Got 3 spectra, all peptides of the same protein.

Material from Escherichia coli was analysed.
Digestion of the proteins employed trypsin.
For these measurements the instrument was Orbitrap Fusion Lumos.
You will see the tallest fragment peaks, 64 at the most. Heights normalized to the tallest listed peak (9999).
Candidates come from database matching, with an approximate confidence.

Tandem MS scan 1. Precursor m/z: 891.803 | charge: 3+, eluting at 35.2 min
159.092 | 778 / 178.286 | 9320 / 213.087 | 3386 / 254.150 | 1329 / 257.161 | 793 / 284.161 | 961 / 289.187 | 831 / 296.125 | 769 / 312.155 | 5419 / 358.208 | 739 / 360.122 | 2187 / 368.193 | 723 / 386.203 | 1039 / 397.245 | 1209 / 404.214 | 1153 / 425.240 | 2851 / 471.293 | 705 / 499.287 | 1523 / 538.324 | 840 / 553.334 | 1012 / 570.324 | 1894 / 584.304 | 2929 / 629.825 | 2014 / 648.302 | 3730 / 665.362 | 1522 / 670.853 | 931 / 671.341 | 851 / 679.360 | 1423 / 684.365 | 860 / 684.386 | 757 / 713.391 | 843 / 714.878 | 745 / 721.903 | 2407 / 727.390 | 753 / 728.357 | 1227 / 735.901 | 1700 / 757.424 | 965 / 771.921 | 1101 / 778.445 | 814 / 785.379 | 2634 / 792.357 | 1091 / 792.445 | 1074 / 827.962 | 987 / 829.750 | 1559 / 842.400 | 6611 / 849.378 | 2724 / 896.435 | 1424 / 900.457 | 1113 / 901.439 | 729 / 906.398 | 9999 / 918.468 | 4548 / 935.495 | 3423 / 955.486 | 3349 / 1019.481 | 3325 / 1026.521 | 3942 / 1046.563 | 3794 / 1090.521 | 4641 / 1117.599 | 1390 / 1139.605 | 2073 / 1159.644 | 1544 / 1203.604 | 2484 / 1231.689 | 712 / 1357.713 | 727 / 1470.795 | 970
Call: KGAELANSFKPDVIIALGGGSPM[Oxidation]DAAK
Reliability: almost certain
Peak annotations: 906.398: y10; 842.400: y10-CH4SO; 312.155: internal PDV; 1090.521: y12; 918.468: b9; 1026.521: y12-CH4SO; 1046.563: b10; 648.302: y6; 213.087: internal PD; 955.486: y11-CH4SO; 1019.481: y11; 584.304: y6-CH4SO; 425.240: internal PDVI; 849.378: y9; 785.379: y9-CH4SO; 1203.604: y13; 360.122: internal PM[Oxidation]D; 1139.605: y13-CH4SO; 629.825: b12++; 570.324: b6; 735.901: b14++; 499.287: b5; 679.360: b13++; 728.357: y8-CH4SO; 404.214: y4; 900.457: b9-H2O; 792.357: y8; 792.445: b15++; 386.203: b4; 827.962: b16++; 1470.795: b14; 684.365: b7; 538.324: internal PDVII; 289.187: y3; 257.161: b3; 727.390: b14-NH3++; 358.208: a4; 901.439: b9-NH3; 1357.713: b13; 368.193: b4-H2O; 471.293: a5

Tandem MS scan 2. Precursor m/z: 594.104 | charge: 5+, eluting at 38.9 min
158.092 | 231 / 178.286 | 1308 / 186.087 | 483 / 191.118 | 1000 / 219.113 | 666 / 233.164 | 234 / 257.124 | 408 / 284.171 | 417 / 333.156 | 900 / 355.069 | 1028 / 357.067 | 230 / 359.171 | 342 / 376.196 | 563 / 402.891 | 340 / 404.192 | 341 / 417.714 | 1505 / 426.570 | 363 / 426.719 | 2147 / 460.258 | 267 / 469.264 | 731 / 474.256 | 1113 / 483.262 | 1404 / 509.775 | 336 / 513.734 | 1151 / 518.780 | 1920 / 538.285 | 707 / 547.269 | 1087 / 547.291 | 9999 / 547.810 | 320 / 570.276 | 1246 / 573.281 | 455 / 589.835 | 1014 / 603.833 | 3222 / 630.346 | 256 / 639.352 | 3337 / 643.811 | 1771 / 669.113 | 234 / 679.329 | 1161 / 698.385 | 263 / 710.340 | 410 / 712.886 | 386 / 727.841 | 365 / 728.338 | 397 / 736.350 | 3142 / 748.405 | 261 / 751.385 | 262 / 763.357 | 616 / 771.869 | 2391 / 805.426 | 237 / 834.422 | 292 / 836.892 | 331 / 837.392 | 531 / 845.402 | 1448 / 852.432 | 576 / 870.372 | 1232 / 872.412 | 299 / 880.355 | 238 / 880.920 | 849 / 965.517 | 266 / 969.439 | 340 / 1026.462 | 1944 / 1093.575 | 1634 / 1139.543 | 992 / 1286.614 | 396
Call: ERVHSAATIAGIAFANAFLGVC[Carbamidomethyl]HSMAHK
Reliability: almost certain
Peak annotations: 547.291: b11++; 639.352: b13++; 603.833: b12++; 736.350: y13++; 771.869: y14++; 426.719: b8++; 1026.462: y9; 518.780: b10++; 643.811: y11++; 1093.575: b11; 417.714: b8-H2O++; 845.402: y15++; 483.262: b9++; 570.276: y10++; 870.372: y7; 679.329: y12++; 513.734: y9++; 474.256: b9-H2O++; 191.118: internal AF-CO; 1139.543: y10; 333.156: internal FAN; 880.920: y16++; 538.285: b11-H2O++; 219.113: internal AF; 763.357: y14-NH3++; 852.432: b8; 376.196: b7++; 837.392: y15-NH3++ M+1; 186.087: internal AN; 573.281: y5; 284.171: y2; 710.340: y6; 257.124: internal ANA; 728.338: y13-NH3++ M+1; 1286.614: y11; 712.886: b14++; 727.841: y13-NH3++; 426.570: b13+++; 404.192: internal AFAN; 969.439: y8; 402.891: b12+++; 509.775: b10-H2O++; 836.892: y15-NH3++; 872.412: y16-NH3++; 834.422: b8-H2O; 965.517: b9; 751.385: b7; 748.405: b15++; 630.346: b13-H2O++; 805.426: b16++; 158.092: internal AN-CO

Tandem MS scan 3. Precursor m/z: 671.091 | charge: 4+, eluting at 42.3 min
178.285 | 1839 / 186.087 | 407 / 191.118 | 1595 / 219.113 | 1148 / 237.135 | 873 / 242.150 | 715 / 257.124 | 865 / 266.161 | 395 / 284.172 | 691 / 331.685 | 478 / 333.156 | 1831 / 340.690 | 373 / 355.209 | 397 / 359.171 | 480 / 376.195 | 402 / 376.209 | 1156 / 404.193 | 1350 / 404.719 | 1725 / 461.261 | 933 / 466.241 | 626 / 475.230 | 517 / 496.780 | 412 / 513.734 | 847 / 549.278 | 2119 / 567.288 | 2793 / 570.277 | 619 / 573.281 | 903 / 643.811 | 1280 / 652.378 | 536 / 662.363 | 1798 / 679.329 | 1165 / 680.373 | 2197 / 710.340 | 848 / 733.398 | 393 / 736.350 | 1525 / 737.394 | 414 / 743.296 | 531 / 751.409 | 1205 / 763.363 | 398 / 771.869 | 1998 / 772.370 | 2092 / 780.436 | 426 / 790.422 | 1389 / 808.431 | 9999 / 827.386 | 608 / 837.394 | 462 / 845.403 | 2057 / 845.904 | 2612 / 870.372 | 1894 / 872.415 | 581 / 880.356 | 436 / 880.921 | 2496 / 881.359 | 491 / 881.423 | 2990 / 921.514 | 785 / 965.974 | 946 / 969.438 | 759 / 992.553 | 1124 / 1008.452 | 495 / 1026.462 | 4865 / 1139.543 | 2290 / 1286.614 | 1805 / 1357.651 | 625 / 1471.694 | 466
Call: VHSAATIAGIAFANAFLGVC[Carbamidomethyl]HSMAHK
Reliability: highly likely
Peak annotations: 808.431: b9; 1026.462: y9; 881.423: y16++ M+1; 567.288: b6; 845.904: y15++ M+1; 880.921: y16++; 1139.543: y10; 680.373: b7; 549.278: b6-H2O; 772.370: y14++ M+1; 845.403: y15++; 771.869: y14++; 870.372: y7; 333.156: internal FAN; 1286.614: y11; 662.363: b7-H2O; 404.719: b9++; 191.118: internal AF-CO; 736.350: y13++; 790.422: b9-H2O; 404.193: internal AFAN; 643.811: y11++; 751.409: b8; 679.329: y12++; 376.209: b8++; 219.113: internal AF; 992.553: b11; 965.974: y18++; 461.261: b10++; 573.281: y5; 237.135: b2; 257.124: internal ANA; 710.340: y6; 513.734: y9++; 921.514: b10; 969.438: y8; 242.150: internal IAG; 284.172: y2; 466.241: b5; 1357.651: y12; 570.277: y10++; 872.415: y16-NH3++; 652.378: a7; 1008.452: y9-H2O; 331.685: b7-H2O++; 1471.694: y13; 780.436: a9; 496.780: b11++; 186.087: internal AN; 763.363: y14-NH3++; 355.209: y3; 266.161: y2-H2O; 733.398: b8-H2O; 340.690: b7++

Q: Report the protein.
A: Bifunctional aldehyde-alcohol dehydrogenase AdhE (adhE, P0A9Q8).

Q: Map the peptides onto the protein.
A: KGAELANSFKPDVIIALGGGSPMDAAK (527-553), ERVHSAATIAGIAFANAFLGVCHSMAHK (701-728), VHSAATIAGIAFANAFLGVCHSMAHK (703-728).

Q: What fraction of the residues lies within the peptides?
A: Coverage 6% (55/891 residues).